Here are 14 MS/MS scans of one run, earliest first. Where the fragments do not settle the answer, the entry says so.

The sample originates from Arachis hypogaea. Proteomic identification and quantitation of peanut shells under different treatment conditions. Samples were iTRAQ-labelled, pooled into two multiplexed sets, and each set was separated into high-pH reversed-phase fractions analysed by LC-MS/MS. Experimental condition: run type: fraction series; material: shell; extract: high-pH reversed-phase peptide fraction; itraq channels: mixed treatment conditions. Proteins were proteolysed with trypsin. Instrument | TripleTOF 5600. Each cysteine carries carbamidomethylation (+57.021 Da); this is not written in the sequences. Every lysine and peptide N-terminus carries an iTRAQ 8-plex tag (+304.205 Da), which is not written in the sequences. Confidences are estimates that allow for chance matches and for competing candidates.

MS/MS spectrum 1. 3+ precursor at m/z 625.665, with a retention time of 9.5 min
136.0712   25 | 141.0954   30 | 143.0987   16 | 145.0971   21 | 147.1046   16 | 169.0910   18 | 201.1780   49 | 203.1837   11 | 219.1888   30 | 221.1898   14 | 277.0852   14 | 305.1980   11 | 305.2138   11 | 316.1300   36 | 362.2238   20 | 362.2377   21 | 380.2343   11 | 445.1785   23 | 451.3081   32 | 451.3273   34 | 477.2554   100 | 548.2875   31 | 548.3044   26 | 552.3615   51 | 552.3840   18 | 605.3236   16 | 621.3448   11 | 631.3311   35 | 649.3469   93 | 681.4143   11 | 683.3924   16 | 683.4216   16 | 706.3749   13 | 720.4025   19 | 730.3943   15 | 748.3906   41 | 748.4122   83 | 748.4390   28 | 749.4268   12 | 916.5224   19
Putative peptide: GN(+0.98)ATVPAM(+15.99)EMTK (confidence 55%); or GN(+0.98)ATVPAMEM(+15.99)TK (confidence 40%)
Localization is not certain.
Interpreted peaks, assuming the first: 277.09 [int(M(+15.99)E)], 305.21 [cleaved tag], 362.24 [b1], 445.18 [int(PAM(+15.99)E)], 477.26 [b2], 548.30 [b3], 552.36 [y2], 605.32 [y8-17^2], 631.33 [b4-18], 649.35 [b4], 730.39 [b5-18], 748.41 [b5], 916.52 [b7]

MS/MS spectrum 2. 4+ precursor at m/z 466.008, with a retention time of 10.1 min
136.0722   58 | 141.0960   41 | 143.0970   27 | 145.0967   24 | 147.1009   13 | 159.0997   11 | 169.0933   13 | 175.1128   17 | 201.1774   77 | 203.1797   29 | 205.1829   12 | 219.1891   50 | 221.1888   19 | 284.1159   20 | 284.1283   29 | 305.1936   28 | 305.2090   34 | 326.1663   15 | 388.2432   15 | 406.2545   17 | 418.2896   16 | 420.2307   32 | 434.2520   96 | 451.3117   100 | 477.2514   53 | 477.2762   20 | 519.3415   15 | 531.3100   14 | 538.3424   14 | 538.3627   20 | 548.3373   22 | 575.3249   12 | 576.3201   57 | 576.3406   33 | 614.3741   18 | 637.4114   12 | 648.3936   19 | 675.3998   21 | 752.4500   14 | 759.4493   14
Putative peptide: N(+0.98)GVVPADSTTYK (confidence 40%)
Interpreted peaks: 451.31 [y1], 548.34 [a3], 576.32 [b3], 614.37 [y2], 675.40 [b4]

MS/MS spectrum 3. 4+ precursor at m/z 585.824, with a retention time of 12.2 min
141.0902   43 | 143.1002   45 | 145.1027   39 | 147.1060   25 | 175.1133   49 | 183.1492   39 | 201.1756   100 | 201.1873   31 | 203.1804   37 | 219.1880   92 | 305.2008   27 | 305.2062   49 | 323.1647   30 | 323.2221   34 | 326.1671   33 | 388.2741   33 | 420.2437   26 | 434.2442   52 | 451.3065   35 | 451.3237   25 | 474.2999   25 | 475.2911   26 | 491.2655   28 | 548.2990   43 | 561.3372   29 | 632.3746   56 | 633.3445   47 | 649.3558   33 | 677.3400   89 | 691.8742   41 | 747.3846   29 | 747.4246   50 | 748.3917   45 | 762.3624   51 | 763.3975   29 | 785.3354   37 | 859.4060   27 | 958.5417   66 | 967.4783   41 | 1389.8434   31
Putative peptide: EGGEASDKPIDSAVLSR as its M+1 isotope (confidence 90%)
Interpreted peaks: 474.30 [y4], 548.30 [b3], 632.37 [y6], 677.34 [b4], 691.87 [b8^2], 1389.84 [y10]

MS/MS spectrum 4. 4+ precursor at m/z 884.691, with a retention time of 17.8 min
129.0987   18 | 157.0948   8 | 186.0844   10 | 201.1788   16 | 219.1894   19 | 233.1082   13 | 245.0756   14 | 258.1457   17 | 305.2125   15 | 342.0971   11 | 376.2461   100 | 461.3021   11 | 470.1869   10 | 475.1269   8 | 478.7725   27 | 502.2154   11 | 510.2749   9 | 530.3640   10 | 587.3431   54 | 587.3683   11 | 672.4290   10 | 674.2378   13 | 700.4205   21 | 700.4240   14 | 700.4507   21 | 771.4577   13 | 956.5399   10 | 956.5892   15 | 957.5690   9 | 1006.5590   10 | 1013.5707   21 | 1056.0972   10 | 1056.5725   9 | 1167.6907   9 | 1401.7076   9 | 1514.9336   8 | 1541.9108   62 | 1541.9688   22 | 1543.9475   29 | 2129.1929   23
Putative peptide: APNLANAGPKPESSSVAQDDEDVDETGVD (confidence 90%)
Interpreted peaks: 233.11 [y2], 258.15 [int(SVA)], 305.21 [cleaved tag], 376.25 [b1], 475.13 [int(DDED)], 502.22 [y5-18], 587.34 [b3], 672.43 [a4], 700.42 [b4], 771.46 [b5], 956.54 [b7], 1006.56 [b15-18^2], 1013.57 [b8], 1056.10 [b16-18^2], 1056.57 [b16-17^2], 1401.71 [b22^2], 2129.19 [b16]

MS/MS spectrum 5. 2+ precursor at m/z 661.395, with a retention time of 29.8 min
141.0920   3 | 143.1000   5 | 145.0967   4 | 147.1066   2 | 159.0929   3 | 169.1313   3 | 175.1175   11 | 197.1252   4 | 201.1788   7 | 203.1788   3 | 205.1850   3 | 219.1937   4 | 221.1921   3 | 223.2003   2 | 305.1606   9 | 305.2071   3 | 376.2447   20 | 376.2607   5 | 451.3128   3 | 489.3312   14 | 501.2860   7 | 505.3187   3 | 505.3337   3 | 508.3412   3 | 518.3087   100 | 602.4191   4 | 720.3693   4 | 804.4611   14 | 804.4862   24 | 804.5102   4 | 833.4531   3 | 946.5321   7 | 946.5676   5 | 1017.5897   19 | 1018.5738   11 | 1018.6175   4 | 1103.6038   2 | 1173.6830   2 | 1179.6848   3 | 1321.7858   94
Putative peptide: ALLSDPVFR (confidence 99%)
Interpreted peaks: 175.12 [y1], 305.16 [y2-17], 376.24 [b1], 489.33 [b2], 501.29 [y4-17], 518.31 [y4], 602.42 [b3], 720.37 [y6], 804.49 [b5], 833.45 [y7], 946.53 [y8], 1321.79 [precursor]

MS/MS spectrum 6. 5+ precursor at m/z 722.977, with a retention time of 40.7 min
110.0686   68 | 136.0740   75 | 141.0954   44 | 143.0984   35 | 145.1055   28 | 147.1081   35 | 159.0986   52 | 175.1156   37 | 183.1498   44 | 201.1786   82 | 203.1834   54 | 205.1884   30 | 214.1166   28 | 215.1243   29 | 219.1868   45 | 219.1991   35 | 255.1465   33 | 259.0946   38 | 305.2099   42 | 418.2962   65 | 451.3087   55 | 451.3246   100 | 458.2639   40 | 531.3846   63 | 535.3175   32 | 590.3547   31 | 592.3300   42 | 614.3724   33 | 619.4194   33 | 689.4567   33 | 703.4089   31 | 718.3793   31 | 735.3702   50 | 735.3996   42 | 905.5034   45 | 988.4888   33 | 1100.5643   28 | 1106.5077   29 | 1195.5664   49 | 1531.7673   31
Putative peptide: SAEYMTHAPLGSLNSVGGVATEINAVNYVSPR as its M+2 isotope (confidence 30%); or SAEYMTHAPLGSLN(+0.98)SVGGVATEINAVNYVSPR as its M+1 isotope (confidence 10%); or SAEYMTHAPLGSLNSVGGVATEIN(+0.98)AVNYVSPR as its M+1 isotope (confidence 5%)
Either deamidation, or the instrument picked a heavier isotope.
Interpreted peaks, assuming the first: 110.07 [imm H], 136.07 [imm Y], 175.12 [y1], 214.12 [int(VGG)], 255.15 [y2-17], 305.21 [cleaved tag], 458.26 [y4], 592.33 [b3], 735.37 [y6], 1106.51 [b7-18], 1195.57 [b8], 1531.77 [b12-18]

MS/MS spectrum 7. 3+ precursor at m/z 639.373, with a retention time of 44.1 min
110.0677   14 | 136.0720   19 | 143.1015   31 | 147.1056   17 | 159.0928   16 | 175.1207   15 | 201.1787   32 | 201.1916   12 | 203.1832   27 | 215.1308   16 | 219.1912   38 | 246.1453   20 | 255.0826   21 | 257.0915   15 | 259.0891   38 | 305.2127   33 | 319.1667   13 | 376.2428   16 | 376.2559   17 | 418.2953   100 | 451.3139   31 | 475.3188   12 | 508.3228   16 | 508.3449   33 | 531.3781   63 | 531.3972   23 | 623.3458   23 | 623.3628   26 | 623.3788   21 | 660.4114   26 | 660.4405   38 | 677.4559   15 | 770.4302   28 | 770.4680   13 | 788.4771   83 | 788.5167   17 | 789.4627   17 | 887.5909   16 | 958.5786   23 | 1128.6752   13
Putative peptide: LIEQVASTFN(+0.98)GK (confidence 90%)
Interpreted peaks: 305.21 [cleaved tag], 418.30 [b1], 451.31 [y1], 508.34 [y2], 531.38 [b2], 623.36 [y3], 660.41 [b3], 770.43 [y4], 770.47 [b4-18], 788.48 [b4], 958.58 [b6]

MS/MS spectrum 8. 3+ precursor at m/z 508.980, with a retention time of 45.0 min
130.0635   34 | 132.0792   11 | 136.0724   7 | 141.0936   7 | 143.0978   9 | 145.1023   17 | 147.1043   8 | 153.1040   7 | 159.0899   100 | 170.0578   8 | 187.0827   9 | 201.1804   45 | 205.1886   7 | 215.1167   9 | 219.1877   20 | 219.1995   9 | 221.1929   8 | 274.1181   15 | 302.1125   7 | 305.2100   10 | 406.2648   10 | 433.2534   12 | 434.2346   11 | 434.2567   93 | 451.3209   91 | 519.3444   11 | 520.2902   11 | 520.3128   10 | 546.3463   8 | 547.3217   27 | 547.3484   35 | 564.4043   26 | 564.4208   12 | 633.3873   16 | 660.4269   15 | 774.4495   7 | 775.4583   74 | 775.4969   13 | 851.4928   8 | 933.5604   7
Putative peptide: ELLDWLK (confidence 90%)
Interpreted peaks: 159.09 [imm W], 274.12 [int(DW-28)], 302.11 [int(DW)], 406.26 [a1], 433.25 [y4^2], 434.26 [b1], 451.32 [y1], 519.34 [a2], 546.35 [y6^2], 547.35 [b2], 564.40 [y2], 660.43 [b3], 775.46 [b4]

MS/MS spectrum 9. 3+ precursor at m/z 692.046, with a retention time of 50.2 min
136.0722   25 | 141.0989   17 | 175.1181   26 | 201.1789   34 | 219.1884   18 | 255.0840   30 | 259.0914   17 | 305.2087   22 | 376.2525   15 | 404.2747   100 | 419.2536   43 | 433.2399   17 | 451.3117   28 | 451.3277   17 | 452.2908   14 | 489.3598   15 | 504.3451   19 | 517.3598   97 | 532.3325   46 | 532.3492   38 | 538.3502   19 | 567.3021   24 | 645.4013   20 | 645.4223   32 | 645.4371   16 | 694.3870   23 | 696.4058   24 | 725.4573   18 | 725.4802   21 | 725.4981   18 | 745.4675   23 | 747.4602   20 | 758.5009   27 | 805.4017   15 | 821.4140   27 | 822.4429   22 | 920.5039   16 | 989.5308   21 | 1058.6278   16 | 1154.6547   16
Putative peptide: VLPMSSSFVQGFNSLR as its M+1 isotope (confidence 75%)
Interpreted peaks: 175.12 [y1], 305.21 [cleaved tag], 404.27 [b1], 489.36 [a2], 517.36 [b2], 745.47 [b4], 821.41 [y7], 920.50 [y8]

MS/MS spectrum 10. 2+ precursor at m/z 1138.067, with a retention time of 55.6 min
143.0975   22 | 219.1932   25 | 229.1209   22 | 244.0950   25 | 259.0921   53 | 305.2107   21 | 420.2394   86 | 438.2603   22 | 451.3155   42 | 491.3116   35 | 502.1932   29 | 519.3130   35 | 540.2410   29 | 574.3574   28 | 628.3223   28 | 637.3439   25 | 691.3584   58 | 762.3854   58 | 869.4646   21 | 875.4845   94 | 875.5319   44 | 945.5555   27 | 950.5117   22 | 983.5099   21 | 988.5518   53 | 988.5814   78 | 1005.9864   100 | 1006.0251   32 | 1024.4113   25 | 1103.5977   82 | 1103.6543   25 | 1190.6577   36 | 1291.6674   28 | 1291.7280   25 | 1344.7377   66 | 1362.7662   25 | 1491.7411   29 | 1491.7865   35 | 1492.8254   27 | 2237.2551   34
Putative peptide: DVGDALLN(+0.98)STAEEENFVF (confidence 99%)
Interpreted peaks: 244.10 [int(GDA)], 305.21 [cleaved tag], 420.24 [b1], 491.31 [a2], 519.31 [b2], 691.36 [b4], 762.39 [b5], 875.48 [b6], 988.55 [b7], 1103.60 [b8], 1291.67 [b10], 1491.74 [b12]

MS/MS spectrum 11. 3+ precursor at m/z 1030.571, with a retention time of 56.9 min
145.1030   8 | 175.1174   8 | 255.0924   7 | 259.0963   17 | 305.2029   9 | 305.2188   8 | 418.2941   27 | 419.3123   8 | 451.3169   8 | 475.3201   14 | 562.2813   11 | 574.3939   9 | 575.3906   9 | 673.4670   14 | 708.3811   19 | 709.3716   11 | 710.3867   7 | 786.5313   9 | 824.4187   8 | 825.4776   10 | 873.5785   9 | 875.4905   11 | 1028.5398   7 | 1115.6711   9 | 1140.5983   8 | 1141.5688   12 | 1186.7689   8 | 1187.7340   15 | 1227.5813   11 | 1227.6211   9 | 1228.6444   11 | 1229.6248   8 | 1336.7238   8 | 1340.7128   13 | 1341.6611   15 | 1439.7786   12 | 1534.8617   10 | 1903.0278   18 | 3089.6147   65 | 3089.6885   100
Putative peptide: IGVVLSGGQAPGGHNVISGIFDYLQER as its M+2 isotope (confidence 80%); or IGVVLSGGQAPGGHN(+0.98)VISGIFDYLQER as its M+1 isotope (confidence 10%)
Either deamidation, or the instrument picked a heavier isotope.
Interpreted peaks, assuming the first: 175.12 [y1], 418.29 [b1], 475.32 [b2], 562.28 [y9-17^2], 574.39 [b3], 673.47 [b4], 708.38 [y5], 786.53 [b5], 873.58 [b6], 1115.67 [b9], 1227.58 [y10], 1439.78 [y12], 1534.86 [b14]

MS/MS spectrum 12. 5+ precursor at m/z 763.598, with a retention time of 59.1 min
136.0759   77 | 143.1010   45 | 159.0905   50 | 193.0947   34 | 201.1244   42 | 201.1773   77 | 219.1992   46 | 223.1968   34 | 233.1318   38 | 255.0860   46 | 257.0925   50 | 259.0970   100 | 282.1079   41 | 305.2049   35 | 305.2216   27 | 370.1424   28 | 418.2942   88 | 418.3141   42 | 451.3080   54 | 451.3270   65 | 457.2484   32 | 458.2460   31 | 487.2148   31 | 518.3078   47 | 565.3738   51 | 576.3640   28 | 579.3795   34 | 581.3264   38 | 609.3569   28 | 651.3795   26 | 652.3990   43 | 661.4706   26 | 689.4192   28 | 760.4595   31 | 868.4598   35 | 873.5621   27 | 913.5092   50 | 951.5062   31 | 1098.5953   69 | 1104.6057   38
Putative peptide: IFSPSDFPPVYLNTTIEEDMDAIGGGYQK as its M+1 isotope (confidence 75%); or IFSPSDFPPVYLN(+0.98)TTIEEDMDAIGGGYQK (confidence 10%)
Either deamidation, or the instrument picked a heavier isotope.
Interpreted peaks, assuming the first: 136.08 [imm Y], 418.29 [b1], 451.33 [y1], 457.25 [y6^2], 565.37 [b2], 579.38 [y2], 652.40 [b3], 913.51 [y6], 951.51 [b6], 1098.60 [b7]

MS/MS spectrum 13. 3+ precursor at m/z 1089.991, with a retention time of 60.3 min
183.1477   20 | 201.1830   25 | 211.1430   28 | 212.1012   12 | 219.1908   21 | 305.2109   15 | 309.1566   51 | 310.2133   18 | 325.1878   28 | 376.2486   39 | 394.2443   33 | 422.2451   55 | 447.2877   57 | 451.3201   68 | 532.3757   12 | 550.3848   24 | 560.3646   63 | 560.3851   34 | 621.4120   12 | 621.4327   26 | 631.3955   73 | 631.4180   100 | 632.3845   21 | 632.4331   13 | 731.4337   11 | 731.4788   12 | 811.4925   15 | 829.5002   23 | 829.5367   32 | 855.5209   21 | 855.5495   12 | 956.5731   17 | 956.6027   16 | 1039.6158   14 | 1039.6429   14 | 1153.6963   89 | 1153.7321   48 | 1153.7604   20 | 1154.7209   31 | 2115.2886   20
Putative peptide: AALAPTPLNPPNLPLVLNSITSFAVK as its M+1 isotope (confidence 75%); or AALAPTPLNPPNLPLVLN(+0.98)SITSFAVK (confidence 10%)
Either deamidation, or the instrument picked a heavier isotope.
Interpreted peaks, assuming the first: 183.15 [int(PL-28)], 211.14 [int(PL)], 212.10 [int(NP)], 305.21 [cleaved tag], 309.16 [int(NPP)], 310.21 [int(PLV)], 325.19 [int(PLN)], 376.25 [b1], 447.29 [b2], 451.32 [y1], 532.38 [a3], 550.38 [y2], 560.36 [b3], 621.43 [y3], 631.42 [b4], 811.49 [b6-18], 829.50 [b6], 855.52 [y5], 956.57 [y6], 1039.64 [b8], 1153.70 [b9]

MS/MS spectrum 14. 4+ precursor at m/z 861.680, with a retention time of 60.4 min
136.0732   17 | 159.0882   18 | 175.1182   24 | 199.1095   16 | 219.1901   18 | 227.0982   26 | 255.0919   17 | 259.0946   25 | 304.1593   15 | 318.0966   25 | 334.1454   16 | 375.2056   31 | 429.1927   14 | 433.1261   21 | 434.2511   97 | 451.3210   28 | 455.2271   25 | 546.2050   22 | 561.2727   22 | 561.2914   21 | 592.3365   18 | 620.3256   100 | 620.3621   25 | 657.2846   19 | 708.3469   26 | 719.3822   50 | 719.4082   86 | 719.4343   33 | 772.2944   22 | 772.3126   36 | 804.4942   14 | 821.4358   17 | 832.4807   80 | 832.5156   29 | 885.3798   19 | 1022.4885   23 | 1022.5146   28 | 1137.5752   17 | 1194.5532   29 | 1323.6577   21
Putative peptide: EWVLPEIDSDDIVSAFEGN(+0.98)SNLFWAER (confidence 65%); or EWVLPEIDSDDIVSAFEGNSN(+0.98)LFWAER (confidence 15%); or EWVLPEIDSDDIVSAFEGNSNLFWAER as its M+1 isotope (confidence 10%)
Interpreted peaks, assuming the first: 175.12 [y1], 304.16 [y2], 375.21 [y3], 434.25 [b1], 561.27 [y4], 592.34 [a2], 620.33 [b2], 708.35 [y5], 719.41 [b3], 804.49 [a4], 821.44 [y6], 832.48 [b4], 1022.51 [y8], 1194.55 [y10]